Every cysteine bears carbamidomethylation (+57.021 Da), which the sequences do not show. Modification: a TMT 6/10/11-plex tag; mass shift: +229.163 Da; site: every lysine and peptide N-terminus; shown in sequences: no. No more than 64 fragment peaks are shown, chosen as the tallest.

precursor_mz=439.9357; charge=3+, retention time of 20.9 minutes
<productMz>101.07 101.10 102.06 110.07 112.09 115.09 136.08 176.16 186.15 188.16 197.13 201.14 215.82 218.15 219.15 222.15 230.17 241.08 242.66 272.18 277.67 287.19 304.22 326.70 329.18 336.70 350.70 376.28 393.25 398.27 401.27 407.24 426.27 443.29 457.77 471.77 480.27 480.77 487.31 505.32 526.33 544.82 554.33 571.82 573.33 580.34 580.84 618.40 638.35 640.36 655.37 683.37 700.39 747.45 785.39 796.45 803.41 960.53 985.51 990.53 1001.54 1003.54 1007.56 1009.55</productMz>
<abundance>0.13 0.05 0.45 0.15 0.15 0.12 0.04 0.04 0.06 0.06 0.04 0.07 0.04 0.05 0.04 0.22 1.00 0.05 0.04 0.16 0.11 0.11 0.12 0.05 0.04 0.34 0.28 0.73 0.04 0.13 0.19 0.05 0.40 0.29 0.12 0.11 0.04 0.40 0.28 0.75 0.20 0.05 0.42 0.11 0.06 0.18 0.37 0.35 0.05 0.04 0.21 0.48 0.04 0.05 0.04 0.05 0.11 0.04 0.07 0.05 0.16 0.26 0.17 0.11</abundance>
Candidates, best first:
1. GRQELEK - 99%
Calculated monoisotopic mass: 1316.7818 Da; Precursor mass error: +2.6 ppm; Bond coverage: 6 of 6; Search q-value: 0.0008; Protein match: Myosin-14 (Myh14, Q6URW6); Protein positions: 1070-1076; Protein's organism: Mus musculus; Stretches of unproven order: none
Peak assignments:
101.07 imm Q
102.06 imm E
112.09 imm R-NH3
222.15 b2^2+
230.17 tag ion
277.67 b3-NH3^2+
287.19 b1
350.70 b4^2+
376.28 y1
407.24 b5^2+
426.27 b2-NH3
443.29 b2
471.77 b6^2+
487.31 y2-H2O
505.32 y2
554.33 b3-NH3
618.40 y3
683.37 b4-NH3
700.39 b4
747.45 y4
796.45 b5-NH3

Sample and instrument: The origin of the sample is Mus musculus. Proteomics of mouse muscle with chronic mTORC1 stimulation through muscle-specific Tsc1 deletion, with or without PKB/Akt stimulation, compared with controls. The study tests how mTORC1 drives ubiquitin-proteasome system stimulation and muscle atrophy. Proteins were digested with trypsin. The mass spectrometer was Q Exactive HF.